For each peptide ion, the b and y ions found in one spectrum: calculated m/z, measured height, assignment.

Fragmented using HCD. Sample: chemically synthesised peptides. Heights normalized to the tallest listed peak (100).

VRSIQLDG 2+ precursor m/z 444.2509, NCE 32
{584.352, 100} [b5];
{456.293, 43} [b4];
{191.066, 29} [y2];
{697.436, 20} [b6];
{292.679, 8} [b5(2+)];
{343.209, 6} [b3];
{256.177, 4} [b2];
{304.150, 3} [y3];
{812.462, 2} [b7]

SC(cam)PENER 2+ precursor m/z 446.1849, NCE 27
{644.300, 100} [y5];
{322.654, 23} [y5(2+)];
{248.070, 22} [b2];
{418.204, 4} [y3];
{175.119, 3} [y1];
{402.669, 3} [y6(2+)];
{547.247, 3} [y4]

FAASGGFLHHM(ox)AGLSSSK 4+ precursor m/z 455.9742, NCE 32
{766.370, 100} [y15(2+)];
{219.113, 92} [b2];
{722.854, 88} [y14(2+)];
{535.756, 70} [y10(2+)];
{408.209, 57} [y4];
{147.113, 52} [y1];
{234.145, 42} [y2];
{578.314, 40} [y6];
{649.352, 40} [y7];
{694.343, 36} [y13(2+)];
{511.249, 35} [y15(3+)];
{933.446, 35} [y9];
{592.298, 34} [y11(2+)];
{467.227, 29} [y9(2+)];
{796.387, 29} [y8];
{321.177, 24} [y3];
{1070.505, 19} [y10];
{463.231, 18} [y13(3+)];
{513.251, 15} [b10(2+)];
{521.293, 15} [y5];
{482.238, 14} [y14(3+)];
{665.832, 11} [y12(2+)];
{444.224, 10} [y12(3+)];
{290.150, 9} [b3];
{801.888, 7} [y16(2+)]

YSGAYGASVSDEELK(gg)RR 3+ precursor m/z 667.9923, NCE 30
{876.437, 100} [y15(2+)];
{730.876, 95} [y12(2+)];
{812.408, 87} [y13(2+)];
{919.953, 62} [y16(2+)];
{666.847, 19} [y10(2+)];
{847.926, 18} [y14(2+)];
{702.365, 17} [y11(2+)];
{472.767, 15} [y6(2+)];
{251.103, 13} [b2];
{308.124, 11} [b3];
{379.161, 9} [b4];
{175.119, 4} [y1];
{573.797, 4} [y8(2+)];
{623.331, 4} [y9(2+)];
{944.527, 3} [y6];
{408.246, 2} [y5(2+)];
{530.281, 1} [y7(2+)];
{686.442, 1} [y4]